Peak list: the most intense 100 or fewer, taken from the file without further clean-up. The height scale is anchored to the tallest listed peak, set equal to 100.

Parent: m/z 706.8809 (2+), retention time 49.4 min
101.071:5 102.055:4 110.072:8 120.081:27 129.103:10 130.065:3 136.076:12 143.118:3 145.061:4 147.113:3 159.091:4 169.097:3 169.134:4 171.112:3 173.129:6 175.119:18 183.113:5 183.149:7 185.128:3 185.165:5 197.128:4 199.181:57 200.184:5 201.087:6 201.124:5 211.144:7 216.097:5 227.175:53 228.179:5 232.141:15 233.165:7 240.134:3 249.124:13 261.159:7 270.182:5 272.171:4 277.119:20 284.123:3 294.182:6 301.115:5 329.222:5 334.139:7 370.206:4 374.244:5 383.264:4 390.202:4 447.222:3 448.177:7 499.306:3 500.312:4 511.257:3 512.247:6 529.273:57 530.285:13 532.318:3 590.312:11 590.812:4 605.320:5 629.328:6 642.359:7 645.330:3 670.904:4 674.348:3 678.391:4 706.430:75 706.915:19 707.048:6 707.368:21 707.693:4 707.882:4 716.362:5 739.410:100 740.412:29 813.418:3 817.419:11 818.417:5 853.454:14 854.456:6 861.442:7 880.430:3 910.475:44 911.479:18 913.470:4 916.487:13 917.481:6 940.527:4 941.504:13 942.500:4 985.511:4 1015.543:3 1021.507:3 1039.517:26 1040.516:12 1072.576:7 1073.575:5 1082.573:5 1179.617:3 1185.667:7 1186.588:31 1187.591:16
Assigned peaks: 175.12 is y1, 232.14 is y2, 529.27 is y5, 642.36 is y6, 739.41 is y7, 370.21 is y7²⁺, 853.45 is y8, 910.48 is y9, 1039.52 is y10, 1186.59 is y11, 227.18 is b2, 374.24 is b3, 674.35 is b6, 512.25 is y5-NH3, 1021.51 is y10-H2O, 199.18 is a2, 169.10 is PA internal, 183.15 is PL-CO internal, 201.09 is AE internal, 211.14 is PL internal, 233.17 is LF-CO internal, 249.12 is FE-CO internal, 261.16 is LF internal, 277.12 is FE internal, 301.12 is EGN internal, 334.14 is FEG internal, 390.20 is LFE internal, 447.22 is LFEG internal, 102.06 is immonium E, 120.08 is immonium F, 200.18 is a2 isotope, 228.18 is b2 isotope, 740.41 is y7 isotope, 854.46 is y8 isotope, 911.48 is y9 isotope, 1040.52 is y10 isotope, 1187.59 is y11 isotope
Shortlist:
1. ILFEGNPLPAEGR	firm
Modifications: none | Formula: C64H101N17O19 | Calculated monoisotopic mass: 1411.7460 Da | Precursor error: +0.9 ppm | Share of listed intensity explained: 60% | Order not fixed by the main ion series: P9-E11

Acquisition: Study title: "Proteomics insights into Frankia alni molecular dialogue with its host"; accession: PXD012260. In terms of species, the sample is from Frankia alni ACN14a. Sample details: strain: ACN14a. The digestion used trypsin. Analysis was carried out on Q Exactive.